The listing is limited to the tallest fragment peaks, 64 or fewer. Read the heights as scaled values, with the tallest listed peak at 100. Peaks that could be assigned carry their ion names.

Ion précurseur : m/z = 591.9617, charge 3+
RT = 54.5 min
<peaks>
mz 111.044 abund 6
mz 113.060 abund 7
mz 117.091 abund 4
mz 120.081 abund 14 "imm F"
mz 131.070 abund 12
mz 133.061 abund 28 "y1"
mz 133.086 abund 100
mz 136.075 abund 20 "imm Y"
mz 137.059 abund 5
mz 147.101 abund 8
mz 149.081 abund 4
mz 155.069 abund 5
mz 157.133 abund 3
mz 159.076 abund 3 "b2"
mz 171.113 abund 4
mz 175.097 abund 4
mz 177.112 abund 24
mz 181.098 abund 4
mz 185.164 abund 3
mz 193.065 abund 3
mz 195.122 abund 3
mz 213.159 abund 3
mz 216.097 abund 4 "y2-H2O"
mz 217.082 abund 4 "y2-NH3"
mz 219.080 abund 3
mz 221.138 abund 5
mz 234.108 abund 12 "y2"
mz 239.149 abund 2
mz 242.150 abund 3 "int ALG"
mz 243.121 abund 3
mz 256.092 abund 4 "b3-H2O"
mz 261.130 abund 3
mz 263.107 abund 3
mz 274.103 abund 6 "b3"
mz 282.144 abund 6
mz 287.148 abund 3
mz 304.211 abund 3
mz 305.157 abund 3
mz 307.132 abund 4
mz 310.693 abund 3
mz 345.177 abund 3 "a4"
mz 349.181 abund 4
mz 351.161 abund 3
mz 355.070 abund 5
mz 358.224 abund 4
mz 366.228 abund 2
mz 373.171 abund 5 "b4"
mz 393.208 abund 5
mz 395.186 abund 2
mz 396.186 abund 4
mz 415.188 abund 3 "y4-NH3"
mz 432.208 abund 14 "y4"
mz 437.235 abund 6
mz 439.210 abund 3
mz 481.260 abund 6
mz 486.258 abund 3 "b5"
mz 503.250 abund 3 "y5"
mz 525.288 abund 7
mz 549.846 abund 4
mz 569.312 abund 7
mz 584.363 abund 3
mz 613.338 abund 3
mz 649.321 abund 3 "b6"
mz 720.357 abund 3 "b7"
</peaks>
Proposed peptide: ASDVLYALGAYFAPTTN (confident)
Mods: none
Elemental formula: C82H120N18O26
Calculated mass: 1772.8621 Da
Error: +0.7 ppm
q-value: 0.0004
Peptide ends: one end was not made by the enzyme

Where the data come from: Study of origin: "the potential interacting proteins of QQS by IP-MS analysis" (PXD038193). The sample is from Arabidopsis thaliana. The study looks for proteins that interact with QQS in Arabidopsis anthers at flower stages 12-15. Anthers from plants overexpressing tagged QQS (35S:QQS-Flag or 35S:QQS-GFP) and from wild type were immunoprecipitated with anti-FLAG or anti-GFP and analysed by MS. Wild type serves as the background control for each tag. Experimental condition: material: anthers; time: flower stage 12-15; genotype: QQS overexpression (35S:QQS-GFP); extract: anti-GFP immunoprecipitation. Peptides were produced with trypsin as the protease. Mass spectrometer LTQ, fragmentation HCD.